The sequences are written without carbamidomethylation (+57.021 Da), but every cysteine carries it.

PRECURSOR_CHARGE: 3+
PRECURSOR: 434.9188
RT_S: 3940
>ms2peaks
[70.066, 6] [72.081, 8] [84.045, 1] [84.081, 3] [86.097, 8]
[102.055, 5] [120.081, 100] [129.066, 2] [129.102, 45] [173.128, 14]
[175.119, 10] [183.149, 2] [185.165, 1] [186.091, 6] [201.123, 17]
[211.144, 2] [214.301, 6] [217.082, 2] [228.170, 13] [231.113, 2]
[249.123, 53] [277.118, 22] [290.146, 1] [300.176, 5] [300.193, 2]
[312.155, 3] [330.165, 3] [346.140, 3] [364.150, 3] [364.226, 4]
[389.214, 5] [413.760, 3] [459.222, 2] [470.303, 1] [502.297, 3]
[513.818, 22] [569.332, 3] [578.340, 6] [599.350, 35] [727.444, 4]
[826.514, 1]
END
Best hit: FESIVKPLVDR - very strong
Mass error: +0.2 ppm
Backbone bonds with an ion: 10 of 10
Protein's organism: Cryptococcus neoformans
Fragment annotation: y1+ (175.119) | y2+ (290.146) | y3+ (389.214) | y4+ (502.297) | y5+ (599.350) | y5++ (300.176) | y6+ (727.444) | y6++ (364.226) | y7+ (826.514) | y7++ (413.760) | y8++ (470.303) | y9++ (513.818) | y10++ (578.340) | b2+ (277.118) | b3+ (364.150) | y10-H2O++ (569.332) | b3-H2O+ (346.140) | b4-H2O+ (459.222) | a2+ (249.123) | internal SI-CO (173.128) | internal PL-CO (183.149) | internal SI (201.123) | internal PL (211.144) | internal ES (217.082) | internal VK (228.170) | internal SIV (300.193) | internal ESI-H2O (312.155) | internal ESI (330.165) | imm. P (70.066) | imm. V (72.081) | imm. E-H2O (84.045) | imm. K-NH3 (84.081) | imm. L/I (86.097) | imm. E (102.055) | imm. F (120.081)

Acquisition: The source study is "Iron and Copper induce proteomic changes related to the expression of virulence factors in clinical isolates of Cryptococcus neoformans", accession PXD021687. Material from Cryptococcus neoformans VNI was analysed. The study asks how combined iron and copper exposure changes the cytoplasmic proteome of two clinical isolates of Cryptococcus neoformans var. grubii VNI with high and low pathogenicity. Each isolate was grown in minimal medium with or without 50 µM iron plus 500 µM copper, in four biological replicates, and the conditions were compared by label-free quantitative proteomics. Conditions of this sample: strain: clinical isolate 2807 (VNI); material: cytoplasmic protein extract of yeast cells; medium: minimal medium. Proteins were cut into peptides with trypsin. Spectra were acquired on Q Exactive HF.